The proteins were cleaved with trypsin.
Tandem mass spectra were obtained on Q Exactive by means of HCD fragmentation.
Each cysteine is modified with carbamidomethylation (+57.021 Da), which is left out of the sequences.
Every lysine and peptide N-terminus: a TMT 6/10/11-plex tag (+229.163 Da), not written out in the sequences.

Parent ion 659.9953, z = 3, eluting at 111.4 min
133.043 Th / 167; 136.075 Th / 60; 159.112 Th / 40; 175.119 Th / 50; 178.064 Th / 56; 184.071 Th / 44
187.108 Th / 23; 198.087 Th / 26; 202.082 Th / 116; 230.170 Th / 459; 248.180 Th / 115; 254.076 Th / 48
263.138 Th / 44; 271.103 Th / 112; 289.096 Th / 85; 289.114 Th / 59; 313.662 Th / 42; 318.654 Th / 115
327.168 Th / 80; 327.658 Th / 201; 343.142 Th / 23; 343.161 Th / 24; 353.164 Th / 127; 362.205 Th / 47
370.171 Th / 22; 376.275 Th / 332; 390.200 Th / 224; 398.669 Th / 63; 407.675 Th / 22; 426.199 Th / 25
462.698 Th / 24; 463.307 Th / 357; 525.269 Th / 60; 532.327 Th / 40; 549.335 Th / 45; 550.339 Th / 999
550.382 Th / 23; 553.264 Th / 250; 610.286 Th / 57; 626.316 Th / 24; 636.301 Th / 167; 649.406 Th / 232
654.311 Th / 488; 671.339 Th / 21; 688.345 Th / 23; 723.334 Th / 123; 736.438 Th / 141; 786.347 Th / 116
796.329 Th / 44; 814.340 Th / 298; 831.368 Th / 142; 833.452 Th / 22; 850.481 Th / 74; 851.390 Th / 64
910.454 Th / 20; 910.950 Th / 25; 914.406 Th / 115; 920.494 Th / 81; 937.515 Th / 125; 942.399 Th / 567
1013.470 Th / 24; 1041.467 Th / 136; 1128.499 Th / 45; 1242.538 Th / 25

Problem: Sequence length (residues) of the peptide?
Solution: A total of 13 residues.

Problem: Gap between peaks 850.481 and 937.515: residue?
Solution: The residue matching the gap of 87.034 is serine (S), residue mass 87.032.

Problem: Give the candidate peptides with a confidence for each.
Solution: CYTCQVSNSVSSK, probability 99%

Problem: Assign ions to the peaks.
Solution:
ion	m/z
y3	550.339
b5	942.399
b3	654.311
intact tag	230.170
y2	463.307
y1	376.275
b4	814.340
b2	553.264
y4	649.406
b1	390.200
Imm-C(cam)	133.043
b3-H2O	636.301
y5	736.438
b6	1041.467
y7	937.515
internal SN	202.082
a4	786.347
a5	914.406
internal SNS-H2O	271.103
internal CQ	289.096
y7-NH3	920.494
y6	850.481
a2	525.269
Imm-Y	136.075
internal SNS	289.114
a1	362.205
b7	1128.499
internal SN-H2O	184.071
b4-H2O	796.329
internal VS-CO	159.112
y3-H2O	532.327
b8	1242.538
a3	626.316
a6	1013.470
internal VS	187.108
y6-NH3	833.452